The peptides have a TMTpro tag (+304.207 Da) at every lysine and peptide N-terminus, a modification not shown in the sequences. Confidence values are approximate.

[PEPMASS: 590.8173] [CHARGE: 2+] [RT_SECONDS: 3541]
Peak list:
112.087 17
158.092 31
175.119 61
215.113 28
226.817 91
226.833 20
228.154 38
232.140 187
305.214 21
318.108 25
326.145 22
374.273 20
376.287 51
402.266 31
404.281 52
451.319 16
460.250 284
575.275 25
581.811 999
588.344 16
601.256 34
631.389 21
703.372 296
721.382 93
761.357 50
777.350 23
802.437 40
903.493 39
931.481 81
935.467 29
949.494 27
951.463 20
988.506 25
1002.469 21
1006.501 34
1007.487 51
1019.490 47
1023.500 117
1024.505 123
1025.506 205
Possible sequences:
* VW(ox)DVEGR | 90%
Modified residues: oxidation on W2
Precursor mass error: -0.7 ppm
Explained intensity: 70%
Order taken from the database: V4-E5
Annotated peaks:
mz,ion
581.811,p-H2O++
703.372,b3-H2O
460.250,y4
232.140,y2
721.382,b3
931.481,b5-H2O
175.119,y1
404.281,b1
376.287,a1
802.437,b4-H2O
158.092,y1-NH3
215.113,y2-NH3
949.494,b5
318.108,int(W(ox)D)
988.506,b6-H2O
575.275,y5
777.350,y6
305.214,cleaved tag
112.087,R-NH3 immonium
588.344,b2-H2O

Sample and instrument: Protease: trypsin. Which instrument? Orbitrap Fusion Lumos.